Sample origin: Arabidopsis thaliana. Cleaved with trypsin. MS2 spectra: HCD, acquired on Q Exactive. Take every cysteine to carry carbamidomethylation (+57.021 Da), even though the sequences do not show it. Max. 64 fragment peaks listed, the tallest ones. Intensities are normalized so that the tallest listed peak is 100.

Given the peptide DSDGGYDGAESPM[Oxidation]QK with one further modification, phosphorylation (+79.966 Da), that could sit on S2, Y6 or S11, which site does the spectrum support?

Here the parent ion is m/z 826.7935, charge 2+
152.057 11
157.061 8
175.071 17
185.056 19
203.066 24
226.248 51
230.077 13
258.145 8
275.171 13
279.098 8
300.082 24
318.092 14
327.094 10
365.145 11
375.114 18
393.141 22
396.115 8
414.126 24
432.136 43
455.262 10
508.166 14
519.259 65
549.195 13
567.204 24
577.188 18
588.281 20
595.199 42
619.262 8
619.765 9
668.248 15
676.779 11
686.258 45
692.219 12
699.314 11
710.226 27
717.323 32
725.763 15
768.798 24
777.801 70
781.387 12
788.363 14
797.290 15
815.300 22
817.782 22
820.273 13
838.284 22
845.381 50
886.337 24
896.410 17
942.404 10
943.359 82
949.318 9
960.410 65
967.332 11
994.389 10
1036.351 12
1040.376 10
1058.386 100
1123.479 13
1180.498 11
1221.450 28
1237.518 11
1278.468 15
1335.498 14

A fit to y5 at 686.258, y8 at 943.359 and y9 at 1058.386 is obtained with S11 and not with Y6. y5 at 686.258, y8 at 943.359 and y9 at 1058.386 can be explained by S11 but not by S2. The modified residue is S11: DSDGGYDGAES[Phospho]PM[Oxidation]QK.

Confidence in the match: 0.99
Fragment annotation:
  275.171 y2 +QK
  519.259 y4 +PM[Oxidation]
  686.258 y5 +S[Phospho]
  815.300 y6 +E
  886.337 y7 +A
  943.359 y8 +G
  1058.386 y9 +D
  1221.450 y10 +Y
  1278.468 y11 +G
  1335.498 y12 +G
  668.248 y12++
  725.763 y13++ +D
  203.066 b2 +DS
  318.092 b3 +D
  375.114 b4 +G
  432.136 b5 +G
  595.199 b6 +Y
  710.226 b7 +D
  838.284 b9 +GA
  967.332 b10 +E
  258.145 y2-NH3
  455.262 y4-CH4SO
  588.281 y5-H3PO4
  717.323 y6-H3PO4
  797.290 y6-H2O
  788.363 y7-H3PO4
  845.381 y8-H3PO4
  960.410 y9-H3PO4
  994.389 y9-CH4SO
  1040.376 y9-H2O
  1123.479 y10-H3PO4
  1180.498 y11-H3PO4
  1237.518 y12-H3PO4
  619.262 y12-H3PO4++
  676.779 y13-H3PO4++
  185.056 b2-H2O
  300.082 b3-H2O
  414.126 b5-H2O
  577.188 b6-H2O
  692.219 b7-H2O
  820.273 b9-H2O
  949.318 b10-H2O
  1036.351 b11-H3PO4
  175.071 a2
  567.204 a6
  777.801 precursor-H3PO4++
  817.782 precursor-H2O++
  230.077 internal DGG
  279.098 internal YD
  393.141 internal DGGY
  619.765 y12-H3PO4++ M+1